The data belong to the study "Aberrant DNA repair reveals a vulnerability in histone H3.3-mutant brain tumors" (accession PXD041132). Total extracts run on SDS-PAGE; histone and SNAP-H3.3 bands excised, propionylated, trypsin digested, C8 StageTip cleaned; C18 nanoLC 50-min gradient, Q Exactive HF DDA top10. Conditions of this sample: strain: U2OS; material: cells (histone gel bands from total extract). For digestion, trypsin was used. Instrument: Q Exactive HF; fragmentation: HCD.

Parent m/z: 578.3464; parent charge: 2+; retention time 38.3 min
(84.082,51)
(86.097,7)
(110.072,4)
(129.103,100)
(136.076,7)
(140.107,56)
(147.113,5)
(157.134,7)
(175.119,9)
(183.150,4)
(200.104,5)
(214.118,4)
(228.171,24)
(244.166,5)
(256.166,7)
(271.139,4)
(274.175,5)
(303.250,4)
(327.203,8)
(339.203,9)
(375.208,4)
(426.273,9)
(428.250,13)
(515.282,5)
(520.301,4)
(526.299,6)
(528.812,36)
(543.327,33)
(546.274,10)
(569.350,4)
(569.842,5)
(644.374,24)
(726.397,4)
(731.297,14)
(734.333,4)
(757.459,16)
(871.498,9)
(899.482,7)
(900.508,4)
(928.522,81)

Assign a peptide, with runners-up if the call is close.
VKGNLTPLTGR
Probability: 99%
Could also be: none close

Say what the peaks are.
84.082 is K-NH3 immonium | 86.097 is L/I immonium | 175.119 is y1 | 228.171 is b2 | 520.301 is y10-NH3 2+ | 526.299 is y5-NH3 | 528.812 is y10 2+ | 543.327 is y5 | 644.374 is y6 | 757.459 is y7 | 871.498 is y8 | 928.522 is y9

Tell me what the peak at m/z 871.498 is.
m/z 871.498 is labelled y8, which refers to the last 8 residues (NLTPLTGR), charge 1+.

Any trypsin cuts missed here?
1; cleavage was missed after K2.

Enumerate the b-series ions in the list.
b2.